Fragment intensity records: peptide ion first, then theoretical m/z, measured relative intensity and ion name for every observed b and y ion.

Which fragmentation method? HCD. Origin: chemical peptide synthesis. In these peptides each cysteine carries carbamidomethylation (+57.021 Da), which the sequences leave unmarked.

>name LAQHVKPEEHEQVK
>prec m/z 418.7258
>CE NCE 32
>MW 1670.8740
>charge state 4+
MZ	RA	Ion
147.113	45	y1
185.128	13	b2
225.627	1	b4^2+
246.181	19	y2
313.187	2	b3
320.674	25	y5^2+
332.498	3	y8^3+
339.208	1	b6^2+
374.240	10	y3
375.196	1	y9^3+
385.196	10	y6^2+
390.540	2	b10^3+
433.554	1	b11^3+
449.717	2	y7^2+
450.246	5	b4
452.256	1	b8^2+
453.905	100	y11^3+
496.592	5	y12^3+
498.243	81	y8^2+
503.282	26	y4
509.263	11	b13^3+
516.777	1	b9^2+
520.271	82	y13^3+
562.291	36	y9^2+
585.307	5	b10^2+
611.825	19	y10^2+
640.341	24	y5
649.828	5	b11^2+
680.354	64	y11^2+
713.857	1	b12^2+
744.384	1	y12^2+
769.384	13	y6
898.427	8	y7
995.479	49	y8
1123.574	16	y9
1222.643	2	y10

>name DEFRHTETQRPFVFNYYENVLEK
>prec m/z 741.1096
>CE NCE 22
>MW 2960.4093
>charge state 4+
MZ	RA	Ion
147.113	9	y1
276.155	7	y2
366.200	3	y6^2+
389.239	9	y3
393.680	4	b6^2+
447.732	25	y7^2+
458.201	8	b7^2+
508.725	3	b8^2+
529.264	18	y8^2+
548.602	12	b13^3+
586.285	14	y9^2+
597.625	25	b14^3+
602.351	22	y5
635.639	100	b15^3+
659.819	12	y10^2+
685.305	7	b5
689.994	61	b16^3+
731.393	84	y6
744.348	15	b17^3+
787.363	16	b18^3+
822.400	35	b13^2+
825.377	8	b19^3+
858.400	9	b20^3+
894.457	90	y7
895.934	36	b14^2+
906.454	6	y21^3+
939.109	4	b22^3+
952.956	97	b15^2+
1024.018	6	y16^2+
1034.487	49	b16^2+
1057.520	24	y8
1116.019	3	b17^2+
1171.563	15	y9

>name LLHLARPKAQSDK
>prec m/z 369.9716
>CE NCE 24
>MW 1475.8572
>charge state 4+
MZ	RA	Ion
147.113	6	y1
227.175	4	b2
262.140	1	y2
349.172	2	y3
352.732	1	b6^2+
364.234	3	b3
371.884	4	y10^3+
387.211	1	y7^2+
417.570	100	y11^3+
444.258	2	b12^3+
455.265	40	y12^3+
465.262	1	y8^2+
500.780	10	y9^2+
557.322	29	y10^2+
625.852	2	y11^2+
704.457	1	b6
773.415	1	y7

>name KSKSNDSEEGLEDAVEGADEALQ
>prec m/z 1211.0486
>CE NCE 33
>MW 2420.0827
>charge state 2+
MZ	RA	Ion
147.076	100	y1
216.134	6	b2
260.160	53	y2
331.198	9	y3
344.229	12	b3
431.261	7	b4
545.304	9	b5
652.802	9	b12^2+
660.331	36	b6
710.315	30	b13^2+
745.834	34	b14^2+
747.363	9	b7
795.368	21	b15^2+
832.368	16	y8
859.889	14	b16^2+
876.406	26	b8
888.400	14	b17^2+
923.919	10	b18^2+
981.432	37	b19^2+
1005.448	37	b9
1045.953	24	b20^2+
1062.470	14	b10
1081.472	19	b21^2+
1138.014	10	b22^2+
1175.554	25	b11
1304.596	15	b12
1419.623	12	b13
1490.661	10	b14
1589.729	10	b15

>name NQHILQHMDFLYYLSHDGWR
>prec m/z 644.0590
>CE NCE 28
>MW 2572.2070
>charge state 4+
MZ	RA	Ion
175.119	20	y1
243.109	23	b2
335.656	23	y5^2+
379.172	22	y6^2+
380.168	17	b3
418.220	23	y3
435.714	8	y7^2+
436.230	38	b7^2+
493.252	13	b4
501.751	9	b8^2+
517.246	9	y8^2+
533.247	32	y4
559.264	22	b9^2+
606.336	16	b5
613.947	21	y14^3+
632.798	22	b10^2+
655.320	18	y10^2+
689.340	41	b11^2+
694.328	29	y16^3+
719.339	18	b17^3+
728.854	15	y11^2+
732.023	14	y17^3+
757.338	50	y6
770.872	31	b12^2+
777.709	100	y18^3+
786.367	45	y12^2+
800.372	52	b19^3+
852.404	48	b13^2+
870.422	24	y7
871.453	12	b7
1196.548	13	y9

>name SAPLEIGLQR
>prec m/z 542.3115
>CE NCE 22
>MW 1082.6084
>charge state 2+
MZ	RA	Ion
159.076	3	b2
175.119	1	y1
256.129	1	b3
303.178	1	y2
358.208	1	y6^2+
369.213	1	b4
414.751	1	y7^2+
416.262	1	y3
463.277	100	y8^2+
473.283	5	y4
498.256	1	b5
498.795	1	y9^2+
586.367	3	y5
611.340	1	b6
668.361	1	b7
715.410	3	y6
781.445	1	b8
828.494	1	y7
909.504	1	b9
925.547	3	y8

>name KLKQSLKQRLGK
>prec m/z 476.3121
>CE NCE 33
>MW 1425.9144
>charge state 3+
MZ	RA	Ion
147.113	5	y1
204.134	3	y2
242.186	10	b2
301.193	4	y5^2+
317.218	3	y3
365.240	7	y6^2+
413.779	4	b7^2+
421.782	3	y7^2+
465.298	17	y8^2+
473.319	6	y4
477.808	1	b8^2+
529.327	28	y9^2+
585.372	13	b5
593.375	69	y10^2+
601.378	39	y5
640.912	11	b11^2+
649.917	100	y11^2+
698.456	5	b6
729.473	34	y6
842.557	8	y7
929.589	24	y8
1057.648	16	y9

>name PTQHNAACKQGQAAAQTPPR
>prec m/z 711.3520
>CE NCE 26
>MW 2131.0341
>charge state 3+
MZ	RA	Ion
199.108	7	b2
327.166	25	b3
369.224	77	y3
464.225	14	b4
470.272	24	y4
504.738	32	b9^2+
562.794	32	y11^2+
568.767	67	b10^2+
578.268	10	b5
597.278	35	b11^2+
598.331	30	y5
626.841	22	y12^2+
649.305	14	b6
661.307	87	b12^2+
669.368	51	y6
696.826	88	b13^2+
706.857	29	y13^2+
720.342	25	b7
732.344	54	b14^2+
740.405	77	y7
742.375	38	y14^2+
767.863	39	b15^2+
777.894	41	y15^2+
811.442	79	y8
831.892	39	b16^2+
834.915	70	y16^2+
880.373	32	b8
882.416	83	b17^2+
903.445	100	y17^2+
939.501	12	y9
967.474	9	y18^2+
996.522	61	y10
1008.468	10	b9
1124.581	31	y11

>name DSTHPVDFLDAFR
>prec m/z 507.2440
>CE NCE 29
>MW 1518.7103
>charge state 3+
MZ	RA	Ion
175.119	6	y1
203.066	2	b2
254.629	1	y4^2+
311.171	2	y5^2+
319.151	1	b6^2+
322.187	9	y2
376.664	2	b7^2+
384.706	1	y6^2+
393.224	27	y3
441.173	11	b4
450.198	2	b8^2+
508.251	100	y4
538.226	1	b5
540.280	1	y9^2+
608.809	1	y10^2+
621.336	19	y5
637.294	5	b6
659.333	2	y11^2+
702.849	1	y12^2+
752.321	32	b7
768.404	4	y6
883.431	3	y7
899.389	44	b8
982.499	1	y8
1012.473	1	b9
1079.552	6	y9
1127.500	1	b10

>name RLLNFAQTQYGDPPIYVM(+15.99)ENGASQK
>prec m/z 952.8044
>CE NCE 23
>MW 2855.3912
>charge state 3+
MZ	RA	Ion
147.113	2	y1
362.203	3	y3
472.769	3	b8^2+
497.319	2	b4
571.761	2	y10^2+
604.305	3	y6
618.330	6	b10^2+
644.388	4	b5
676.829	8	y12^2+
704.354	5	b12^2+
715.425	5	b6
725.356	100	y13^2+
733.348	2	y7
752.881	3	b13^2+
782.869	4	y14^2+
801.407	3	b14^2+
843.484	11	b7
857.949	3	b15^2+
880.383	8	y8
892.912	2	y16^2+
939.481	3	b16^2+
979.451	11	y9
1072.590	10	b9
1107.013	2	y20^2+
1142.515	14	y10
1235.653	4	b10
1255.599	3	y11
1292.675	6	b11
1352.651	14	y12
1407.702	53	b12
1449.704	14	y13